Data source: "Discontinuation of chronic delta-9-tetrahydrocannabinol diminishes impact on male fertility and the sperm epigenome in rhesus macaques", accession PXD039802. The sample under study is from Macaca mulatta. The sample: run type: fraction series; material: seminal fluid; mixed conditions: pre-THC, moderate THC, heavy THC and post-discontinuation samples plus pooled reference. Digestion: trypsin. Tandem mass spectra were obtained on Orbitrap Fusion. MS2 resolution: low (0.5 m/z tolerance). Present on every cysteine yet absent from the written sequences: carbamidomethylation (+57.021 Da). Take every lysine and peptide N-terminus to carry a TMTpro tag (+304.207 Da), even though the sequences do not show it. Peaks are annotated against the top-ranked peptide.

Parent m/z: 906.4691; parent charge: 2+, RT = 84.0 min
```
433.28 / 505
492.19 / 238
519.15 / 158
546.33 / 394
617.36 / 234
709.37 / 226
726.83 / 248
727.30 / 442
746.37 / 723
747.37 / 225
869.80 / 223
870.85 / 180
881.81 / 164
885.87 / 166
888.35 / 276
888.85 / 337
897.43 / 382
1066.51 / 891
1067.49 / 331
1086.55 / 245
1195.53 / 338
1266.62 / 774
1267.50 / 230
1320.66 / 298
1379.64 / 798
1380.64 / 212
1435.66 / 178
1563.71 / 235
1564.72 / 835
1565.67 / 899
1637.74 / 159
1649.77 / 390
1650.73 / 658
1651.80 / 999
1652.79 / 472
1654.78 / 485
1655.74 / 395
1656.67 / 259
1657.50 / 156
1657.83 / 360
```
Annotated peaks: 492.19: y3 +MWR; 1066.51: y9; 1195.53: y10 +E; 1266.62: y11 +A; 1379.64: y12 +I; 433.28: b1 +Q; 546.33: b2 +I; 617.36: b3 +A; 746.37: b4 +E; 1320.66: b10; 1637.74: b12 +MW; 1086.55: b8-18; 897.43: precursor-18^2+; 747.37: b4 M+1; 1067.49: y9 M+1; 1267.50: y11 M+1; 1380.64: y12 M+1
Ranking:
#1 QIAEGTSISEMWR	99%
Error: +1.6 ppm; Intensity explained: 44%; Bond coverage: 6 of 12; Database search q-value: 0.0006; Protein's organism: Macaca mulatta; Neutral mass: 1810.924 Da; Residues the ladder does not order: G5-E10, M11-W12